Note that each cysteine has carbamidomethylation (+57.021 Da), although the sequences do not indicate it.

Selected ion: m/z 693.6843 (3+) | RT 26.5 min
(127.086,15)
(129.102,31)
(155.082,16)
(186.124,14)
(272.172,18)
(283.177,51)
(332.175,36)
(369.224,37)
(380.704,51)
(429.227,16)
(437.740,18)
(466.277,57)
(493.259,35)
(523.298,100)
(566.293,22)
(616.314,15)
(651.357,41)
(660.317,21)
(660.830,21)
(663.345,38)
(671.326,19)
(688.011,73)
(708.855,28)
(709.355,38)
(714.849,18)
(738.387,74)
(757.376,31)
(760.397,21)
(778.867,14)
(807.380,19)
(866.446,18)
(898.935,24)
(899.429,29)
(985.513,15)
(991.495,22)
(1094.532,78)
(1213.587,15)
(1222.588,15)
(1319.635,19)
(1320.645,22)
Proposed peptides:
1) PGKPEGPPPQGGNQSQGPPPR | very strong, 99%
Monoisotopic mass: 2078.0293 Da; Precursor mass error: +0.8 ppm; Backbone bonds with an ion: 15 of 20; Protein match: Basic salivary proline-rich protein 3 (PRB3, Q04118); Species: Homo sapiens; Observed mass: 2078.031 Da
Labelled peaks:
(127.086,15) (a2)
(129.102,31) (?)
(155.082,16) (b2)
(186.124,14) (int GK)
(272.172,18) (y2)
(283.177,51) (b3)
(332.175,36) (b7²⁺)
(369.224,37) (y3)
(380.704,51) (b8²⁺)
(429.227,16) (b9²⁺)
(437.740,18) (?)
(466.277,57) (y4)
(493.259,35) (b10²⁺)
(523.298,100) (y5)
(566.293,22) (b6)
(616.314,15) (?)
(651.357,41) (y6)
(660.317,21) (y13²⁺)
(660.830,21) (?)
(663.345,38) (b7)
(671.326,19) (b14²⁺)
(688.011,73) (precursor-NH3³⁺)
(708.855,28) (y14²⁺)
(709.355,38) (y14²⁺ M+1)
(714.849,18) (b15²⁺)
(738.387,74) (y7)
(757.376,31) (y15²⁺)
(760.397,21) (b8)
(778.867,14) (b16²⁺)
(807.380,19) (b17²⁺)
(866.446,18) (y8)
(898.935,24) (y18²⁺)
(899.429,29) (y18²⁺ M+1)
(985.513,15) (b10)
(991.495,22) (y20²⁺)
(1094.532,78) (y11)
(1213.587,15) (b13)
(1222.588,15) (y12)
(1319.635,19) (y13)
(1320.645,22) (y13 M+1)

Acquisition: Species: Homo sapiens. The proteins underwent trypsin digestion. Tandem mass spectra were obtained by HCD.